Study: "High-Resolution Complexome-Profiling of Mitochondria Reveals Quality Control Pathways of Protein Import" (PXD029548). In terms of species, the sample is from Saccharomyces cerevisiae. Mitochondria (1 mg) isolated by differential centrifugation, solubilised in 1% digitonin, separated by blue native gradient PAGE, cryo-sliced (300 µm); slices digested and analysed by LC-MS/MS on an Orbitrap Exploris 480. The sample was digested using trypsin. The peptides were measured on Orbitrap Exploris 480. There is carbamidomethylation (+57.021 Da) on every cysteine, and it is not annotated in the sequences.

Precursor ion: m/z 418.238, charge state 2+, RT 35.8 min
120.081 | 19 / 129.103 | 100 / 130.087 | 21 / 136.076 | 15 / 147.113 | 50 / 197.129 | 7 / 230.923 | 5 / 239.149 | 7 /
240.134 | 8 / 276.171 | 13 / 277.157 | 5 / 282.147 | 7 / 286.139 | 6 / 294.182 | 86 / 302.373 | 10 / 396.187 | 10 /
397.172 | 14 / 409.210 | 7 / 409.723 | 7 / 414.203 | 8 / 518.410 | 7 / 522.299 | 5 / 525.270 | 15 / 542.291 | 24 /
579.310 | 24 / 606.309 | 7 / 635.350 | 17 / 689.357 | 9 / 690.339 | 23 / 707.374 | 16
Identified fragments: 147.11: y1 | 294.18: y2 | 409.21: y3 | 522.30: y4 | 579.31: y5 | 707.37: y6 | 542.29: b5 | 689.36: b6 | 129.10: y1-H2O | 130.09: y1-NH3 | 276.17: y2-H2O | 277.16: y2-NH3 | 690.34: y6-NH3 | 239.15: b2-H2O | 240.13: b2-NH3 | 525.27: b5-NH3 | 409.72: precursor-NH3++ | 286.14: internal GLD | 120.08: imm(F)
Proposed sequence: KQGLDFK 0.99
Calculated monoisotopic mass: 834.4600 Da; Cleavages seen: 6 of 6; Source protein: Dihydrolipoyl dehydrogenase, mitochondrial (LPD1, P09624); Neutral mass: 834.461 Da